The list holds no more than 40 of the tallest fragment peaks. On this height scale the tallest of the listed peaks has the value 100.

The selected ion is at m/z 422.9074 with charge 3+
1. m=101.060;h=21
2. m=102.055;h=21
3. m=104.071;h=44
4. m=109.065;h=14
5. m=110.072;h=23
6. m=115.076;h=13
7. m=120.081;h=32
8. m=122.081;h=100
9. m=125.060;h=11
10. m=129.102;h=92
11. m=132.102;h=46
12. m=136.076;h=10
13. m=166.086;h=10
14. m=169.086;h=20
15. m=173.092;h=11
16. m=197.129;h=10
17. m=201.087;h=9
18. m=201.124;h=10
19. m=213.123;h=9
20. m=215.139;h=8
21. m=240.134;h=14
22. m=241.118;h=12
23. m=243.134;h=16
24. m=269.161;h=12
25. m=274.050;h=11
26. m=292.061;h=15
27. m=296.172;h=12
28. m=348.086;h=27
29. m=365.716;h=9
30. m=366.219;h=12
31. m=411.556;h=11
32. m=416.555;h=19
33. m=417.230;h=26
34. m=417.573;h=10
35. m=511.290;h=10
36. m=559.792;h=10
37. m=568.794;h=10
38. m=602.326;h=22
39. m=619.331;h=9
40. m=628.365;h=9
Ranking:
- KELEKQIEHL [very likely, 90%]
Modified residues: none
Chemical formula: C56H95N15O18
Calculated monoisotopic mass: 1265.6980 Da
Precursor mass error: +1.9 ppm
Intensity explained: 23%
Bond coverage: 4 of 9
Protein's organism: Homo sapiens
Measured neutral mass: 1265.700 Da
Fragment ions: {"imm E": 102.055, "imm H": 110.072, "y1": 132.102, "b2-H2O": 240.134, "b2-NH3": 241.118, "y2": 269.161, "precursor-NH3^3": 417.230, "y4": 511.290, "b9-NH3^2": 559.792, "b5": 628.365}

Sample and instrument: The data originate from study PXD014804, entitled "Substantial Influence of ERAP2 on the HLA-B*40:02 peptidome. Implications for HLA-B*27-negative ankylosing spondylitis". Organism(s): Homo sapiens. Sample details: strain: HMy2.C1R transfected with HLA-B*40:02; material: B lymphoblastoid cells; extract: HLA class I-bound peptides (W6/32 immunoaffinity, acid elution). Protease treatment was omitted before the peptides were measured. Note that the data were acquired on Q Exactive with HCD fragmentation.